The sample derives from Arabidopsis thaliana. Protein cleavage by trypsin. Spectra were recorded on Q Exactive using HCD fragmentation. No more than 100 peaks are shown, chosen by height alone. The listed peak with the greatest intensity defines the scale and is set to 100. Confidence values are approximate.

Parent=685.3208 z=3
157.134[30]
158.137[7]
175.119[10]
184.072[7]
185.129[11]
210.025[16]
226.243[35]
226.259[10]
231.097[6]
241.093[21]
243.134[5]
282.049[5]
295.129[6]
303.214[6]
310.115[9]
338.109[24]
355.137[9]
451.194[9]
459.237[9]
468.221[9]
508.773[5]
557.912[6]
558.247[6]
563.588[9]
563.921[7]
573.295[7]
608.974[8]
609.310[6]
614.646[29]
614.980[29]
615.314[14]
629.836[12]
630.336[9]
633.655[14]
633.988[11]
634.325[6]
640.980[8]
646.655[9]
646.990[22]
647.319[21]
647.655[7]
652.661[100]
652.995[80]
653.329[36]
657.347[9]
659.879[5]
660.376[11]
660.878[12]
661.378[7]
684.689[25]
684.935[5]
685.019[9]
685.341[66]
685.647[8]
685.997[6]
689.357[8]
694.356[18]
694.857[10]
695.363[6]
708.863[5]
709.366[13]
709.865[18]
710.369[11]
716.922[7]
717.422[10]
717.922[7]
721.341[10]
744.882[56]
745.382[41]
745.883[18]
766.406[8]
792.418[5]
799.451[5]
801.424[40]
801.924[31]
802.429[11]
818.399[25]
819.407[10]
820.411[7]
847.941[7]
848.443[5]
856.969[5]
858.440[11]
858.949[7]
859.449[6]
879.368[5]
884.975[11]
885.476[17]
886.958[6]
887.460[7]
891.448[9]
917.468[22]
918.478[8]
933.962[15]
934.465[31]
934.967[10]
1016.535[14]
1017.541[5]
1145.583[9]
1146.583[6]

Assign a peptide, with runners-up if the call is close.
GGS(ph)GNLTELEVVEEQEKR, 99%

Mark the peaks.
y1 at 175.119, b3-H3PO4 at 184.072, internal TE at 231.097, b4-H3PO4 at 241.093, internal EL at 243.134, b3 at 282.049, y2 at 303.214, b5-H3PO4 at 355.137, y7++ at 459.237, b6-H3PO4 at 468.221, y8++ at 508.773, y9++ at 573.295, y10++ at 629.836, y10++ isotope at 630.336, parent-H3PO4+++ at 652.661, parent-H3PO4+++ isotope at 652.995, parent-H3PO4+++ 2nd isotope at 653.329, y5 at 689.357, y11++ at 694.356, y11++ isotope at 694.857, y11++ 2nd isotope at 695.363, y12++ at 744.882, y12++ isotope at 745.382, y12++ 2nd isotope at 745.883, y13-H2O++ at 792.418, y13++ at 801.424, y13++ isotope at 801.924, y13++ 2nd isotope at 802.429, y6 at 818.399, y6 isotope at 819.407, y6 2nd isotope at 820.411, y14++ at 858.440, y14++ isotope at 858.949, y14++ 2nd isotope at 859.449, y15++ at 886.958, y15++ isotope at 887.460, y7 at 917.468, y7 isotope at 918.478, y8 at 1016.535, y8 isotope at 1017.541, y9 at 1145.583, y9 isotope at 1146.583

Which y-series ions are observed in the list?
y1, y2, y5, y6, y7, y8, y9, y10, y11, y12, y13, y14 and y15.

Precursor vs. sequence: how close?
From the calculated m/z, 685.3194, an error of +2.0 ppm follows.

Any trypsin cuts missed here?
missed=1; after K17.

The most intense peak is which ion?
m/z: 652.661 | Ion: parent-H3PO4+++ | Description: the whole peptide after loss of phosphoric acid